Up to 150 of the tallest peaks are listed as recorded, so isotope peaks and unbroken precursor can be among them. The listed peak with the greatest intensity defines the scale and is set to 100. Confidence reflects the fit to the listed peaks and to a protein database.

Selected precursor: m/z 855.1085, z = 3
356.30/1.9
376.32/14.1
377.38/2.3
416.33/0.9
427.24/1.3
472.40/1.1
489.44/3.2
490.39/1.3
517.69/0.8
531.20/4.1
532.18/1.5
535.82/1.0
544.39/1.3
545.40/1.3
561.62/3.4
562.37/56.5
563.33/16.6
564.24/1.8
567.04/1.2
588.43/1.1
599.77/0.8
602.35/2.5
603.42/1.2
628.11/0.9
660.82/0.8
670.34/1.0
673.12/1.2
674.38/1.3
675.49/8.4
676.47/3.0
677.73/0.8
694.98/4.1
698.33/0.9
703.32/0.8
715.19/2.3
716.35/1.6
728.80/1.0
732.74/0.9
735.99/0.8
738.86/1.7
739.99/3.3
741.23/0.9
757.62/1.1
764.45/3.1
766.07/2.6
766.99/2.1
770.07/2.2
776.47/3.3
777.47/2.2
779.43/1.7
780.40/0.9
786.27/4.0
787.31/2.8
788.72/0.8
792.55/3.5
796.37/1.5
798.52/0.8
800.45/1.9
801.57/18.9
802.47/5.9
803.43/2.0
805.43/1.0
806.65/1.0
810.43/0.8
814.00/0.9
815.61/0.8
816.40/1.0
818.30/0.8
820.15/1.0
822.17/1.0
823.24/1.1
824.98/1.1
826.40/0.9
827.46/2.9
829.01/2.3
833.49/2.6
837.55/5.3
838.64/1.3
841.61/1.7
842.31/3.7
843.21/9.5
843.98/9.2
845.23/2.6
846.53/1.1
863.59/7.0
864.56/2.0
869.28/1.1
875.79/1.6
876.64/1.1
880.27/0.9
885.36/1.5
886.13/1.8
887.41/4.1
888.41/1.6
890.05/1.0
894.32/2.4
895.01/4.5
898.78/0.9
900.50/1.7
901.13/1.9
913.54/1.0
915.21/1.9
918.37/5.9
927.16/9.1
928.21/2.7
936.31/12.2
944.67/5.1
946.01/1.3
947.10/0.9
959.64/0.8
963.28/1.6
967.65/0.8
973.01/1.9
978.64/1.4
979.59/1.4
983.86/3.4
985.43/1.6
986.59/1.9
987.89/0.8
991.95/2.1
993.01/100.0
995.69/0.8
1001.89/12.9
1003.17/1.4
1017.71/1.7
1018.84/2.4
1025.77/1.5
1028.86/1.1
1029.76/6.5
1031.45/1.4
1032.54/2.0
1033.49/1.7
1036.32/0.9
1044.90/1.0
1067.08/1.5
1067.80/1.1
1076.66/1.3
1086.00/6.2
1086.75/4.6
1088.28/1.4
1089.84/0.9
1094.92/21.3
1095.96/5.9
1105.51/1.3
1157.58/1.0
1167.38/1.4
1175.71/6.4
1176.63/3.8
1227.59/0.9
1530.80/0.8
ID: (tmt)-WDPSATGSGSPEEAVSTLWK(tmt), 99%
Mods: a TMT 6/10/11-plex tag on the N-terminus and a TMT 6/10/11-plex tag on K20
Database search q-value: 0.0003
Organism: Paratrimastix pyriformis
Residues whose order the peaks leave open: W1-D2, P3-A5, G7-S10, P11-E13, A14-V15
Assignments: 376.32 y1, 562.37 y2, 675.49 y3, 776.47 y4, 863.59 y5, 694.98 y10 2+, 531.20 b2, 786.27 b5, 887.41 b6, 1175.71 b10, 766.07 b13 2+, 1001.89 b18 2+, 1094.92 b19 2+, 792.55 b14-H2O 2+, 936.31 b17-H2O 2+, 801.57 b14 2+ or y13-H2O 2+, 377.38 y1 M+1, 532.18 b2 M+1, 563.33 y2 M+1, 676.47 y3 M+1, 864.56 y5 M+1, 888.41 b6 M+1, 1176.63 b10 M+1

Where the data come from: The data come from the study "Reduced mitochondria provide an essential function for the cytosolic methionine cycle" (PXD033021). The sample originates from Paratrimastix pyriformis. The sample: material: cells; tmt channels: differential centrifugation subcellular fractions (LOPIT). Peptides were generated by digestion with trypsin. Which instrument and fragmentation? Orbitrap Fusion and CID. Fragment m/z values are accurate only to about 0.5.